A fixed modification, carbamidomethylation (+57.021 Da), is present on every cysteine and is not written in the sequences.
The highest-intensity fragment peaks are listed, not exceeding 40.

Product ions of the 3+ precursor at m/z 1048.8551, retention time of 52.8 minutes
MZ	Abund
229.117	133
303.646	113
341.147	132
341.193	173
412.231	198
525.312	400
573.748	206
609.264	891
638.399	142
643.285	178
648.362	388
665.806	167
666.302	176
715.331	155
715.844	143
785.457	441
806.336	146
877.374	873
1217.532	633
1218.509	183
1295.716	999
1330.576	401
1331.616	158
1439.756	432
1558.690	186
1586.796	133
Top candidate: FTQHEYAPGDALVEFGSPADQVFLLAHGK
Reliability: high
Next best: none
Modified residues: none
Chemical formula: C145H210N36O43
Calculated mass: 3143.5352 Da
Mass error: +2.6 ppm
Intensity explained: 86%
Bonds covered: 15 of 28
Measured neutral mass: 3143.543 Da
Residues whose order the peaks leave open: F1-E5, P8-D10, G16-S17, P18-V22, H27-K29
Peak identities:
229.117  internal VE
341.147  internal APGD
341.193  y3+
412.231  y4+
525.312  y5+
573.748  b10++
609.264  b11++
638.399  y6+
643.285  b5+
648.362  y12++
665.806  b12++
666.302  b12++ isotope
715.331  b13++
785.457  y7+
806.336  b6+
877.374  b7+
1217.532  b11+
1295.716  y12+
1439.756  y14+
1558.690  b14+

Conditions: The sample derives from Amycolatopsis mediterranei S699. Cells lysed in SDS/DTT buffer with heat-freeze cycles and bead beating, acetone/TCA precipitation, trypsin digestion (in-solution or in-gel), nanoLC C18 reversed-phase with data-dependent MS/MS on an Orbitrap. Sample conditions: material: cells. Proteins were subjected to digestion with trypsin. What were the spectra measured on? Q Exactive.